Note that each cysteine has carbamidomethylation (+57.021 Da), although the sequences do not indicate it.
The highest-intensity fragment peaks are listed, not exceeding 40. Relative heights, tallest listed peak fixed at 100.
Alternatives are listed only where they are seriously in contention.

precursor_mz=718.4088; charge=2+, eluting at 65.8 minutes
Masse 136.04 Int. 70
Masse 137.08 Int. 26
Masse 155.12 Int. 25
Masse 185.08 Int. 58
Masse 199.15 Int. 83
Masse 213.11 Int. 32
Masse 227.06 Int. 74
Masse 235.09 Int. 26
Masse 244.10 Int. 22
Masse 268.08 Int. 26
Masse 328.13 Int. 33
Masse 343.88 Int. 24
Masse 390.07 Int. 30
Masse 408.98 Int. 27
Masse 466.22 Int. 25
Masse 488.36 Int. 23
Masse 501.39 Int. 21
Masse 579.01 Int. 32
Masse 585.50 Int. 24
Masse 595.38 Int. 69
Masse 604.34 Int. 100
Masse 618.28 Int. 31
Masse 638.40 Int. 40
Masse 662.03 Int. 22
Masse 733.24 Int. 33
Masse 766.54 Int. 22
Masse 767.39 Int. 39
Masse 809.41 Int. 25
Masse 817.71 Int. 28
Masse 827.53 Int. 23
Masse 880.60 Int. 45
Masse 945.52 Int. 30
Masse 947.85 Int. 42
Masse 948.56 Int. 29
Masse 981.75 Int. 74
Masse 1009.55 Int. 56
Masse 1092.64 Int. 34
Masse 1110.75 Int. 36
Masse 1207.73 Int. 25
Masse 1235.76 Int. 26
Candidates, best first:
  LDPETLESLGLIK(+8), near certain
Mass error: -2.1 ppm
Bonds covered: 9 of 12
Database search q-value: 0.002
From protein: THO complex subunit 2 (THOC2, Q8NI27)
Protein's organism: Homo sapiens
Residues the ladder does not order: S8-L11
Peak labels: y1+ (155.12) | y2+ (268.08) | y11++ (604.34) | y6+ (638.40) | y12++ (662.03) | y7+ (767.39) | y8+ (880.60) | y9+ (981.75) | y10+ (1110.75) | y11+ (1207.73)

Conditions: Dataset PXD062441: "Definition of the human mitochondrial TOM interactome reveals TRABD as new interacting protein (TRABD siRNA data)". Organism of origin: Homo sapiens. Conditions of this sample: strain: HEK293 Flp-In T-REx; material: whole cell lysate; medium: SILAC DMEM high glucose with 10% dialyzed FBS; time: 72 h after siRNA transfection; silac mix: TRABD siRNA versus non-targeting siRNA. The proteins had been digested by trypsin. For these measurements the instrument was Orbitrap Ascend and fragmentation was done by HCD. The fragment scans are low resolution (about ±0.5 m/z).